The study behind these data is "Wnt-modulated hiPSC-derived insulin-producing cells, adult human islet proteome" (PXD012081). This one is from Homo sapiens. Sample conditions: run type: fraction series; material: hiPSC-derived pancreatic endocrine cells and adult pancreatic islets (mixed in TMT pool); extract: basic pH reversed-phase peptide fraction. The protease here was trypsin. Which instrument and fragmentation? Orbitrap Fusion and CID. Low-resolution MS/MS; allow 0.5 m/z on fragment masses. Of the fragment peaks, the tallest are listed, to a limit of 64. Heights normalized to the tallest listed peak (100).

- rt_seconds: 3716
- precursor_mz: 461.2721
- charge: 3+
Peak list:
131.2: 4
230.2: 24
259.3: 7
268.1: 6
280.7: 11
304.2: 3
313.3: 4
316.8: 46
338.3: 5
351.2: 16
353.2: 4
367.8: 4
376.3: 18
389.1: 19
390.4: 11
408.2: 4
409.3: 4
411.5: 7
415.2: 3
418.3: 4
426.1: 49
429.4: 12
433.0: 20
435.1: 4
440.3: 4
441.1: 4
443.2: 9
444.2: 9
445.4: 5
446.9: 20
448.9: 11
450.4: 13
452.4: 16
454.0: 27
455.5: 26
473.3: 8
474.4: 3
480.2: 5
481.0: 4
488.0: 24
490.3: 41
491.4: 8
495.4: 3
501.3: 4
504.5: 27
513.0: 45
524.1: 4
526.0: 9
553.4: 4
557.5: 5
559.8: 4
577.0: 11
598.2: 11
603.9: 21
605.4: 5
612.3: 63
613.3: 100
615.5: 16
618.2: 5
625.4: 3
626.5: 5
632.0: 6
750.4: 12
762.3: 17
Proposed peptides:
1. [+229.1629]-MRDFINK[+229.1629] (90%)
Calculated mass: 1380.7953 Da
Mass error: -0.6 ppm
Backbone bonds with an ion: 3 of 6
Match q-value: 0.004
Taxon: Homo sapiens
Order not shown by the fragments: M1-D3, F4-I5
Labelled peaks: 316.8 (b3^2); 376.3 (y1); 446.9 (b5^2); 455.5 (parent-H2O^3); 473.3 (y2-NH3); 490.3 (y2); 491.4 (y2 13C); 750.4 (y4)